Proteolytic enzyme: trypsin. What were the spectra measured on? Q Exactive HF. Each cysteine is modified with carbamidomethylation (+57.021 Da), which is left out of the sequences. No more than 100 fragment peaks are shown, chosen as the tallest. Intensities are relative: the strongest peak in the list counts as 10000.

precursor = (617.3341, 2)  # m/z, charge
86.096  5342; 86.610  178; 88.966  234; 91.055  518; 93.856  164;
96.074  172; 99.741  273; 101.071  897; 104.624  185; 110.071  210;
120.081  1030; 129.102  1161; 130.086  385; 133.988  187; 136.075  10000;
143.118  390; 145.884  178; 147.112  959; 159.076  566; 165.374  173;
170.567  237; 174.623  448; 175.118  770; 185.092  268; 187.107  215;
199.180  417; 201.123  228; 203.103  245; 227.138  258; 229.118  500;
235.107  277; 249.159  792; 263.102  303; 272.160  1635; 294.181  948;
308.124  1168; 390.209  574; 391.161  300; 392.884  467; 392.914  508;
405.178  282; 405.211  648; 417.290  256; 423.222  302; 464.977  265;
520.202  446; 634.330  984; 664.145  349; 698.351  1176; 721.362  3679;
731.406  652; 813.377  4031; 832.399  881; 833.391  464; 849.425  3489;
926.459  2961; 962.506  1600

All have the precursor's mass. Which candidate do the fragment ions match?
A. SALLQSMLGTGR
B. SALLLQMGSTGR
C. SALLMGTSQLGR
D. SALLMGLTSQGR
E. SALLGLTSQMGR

Candidate A: SALLQSMLGTGR.

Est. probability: 99%
Ion assignments: immonium L/I (86.096), immonium Q (101.071), b2 (159.076), y1 (175.118), b3 (272.160), y4 (390.209), y6 (634.330), y7 (721.362), y8-NH3 (832.399), y8 (849.425), y9 (962.506)
Probable second peptide in the scan: SGYIDFQEFK [z=2] - y1 (147.112), y2 (294.181), b3 (308.124), y3 (423.222), y5 (698.351), y6 (813.377), y7 (926.459)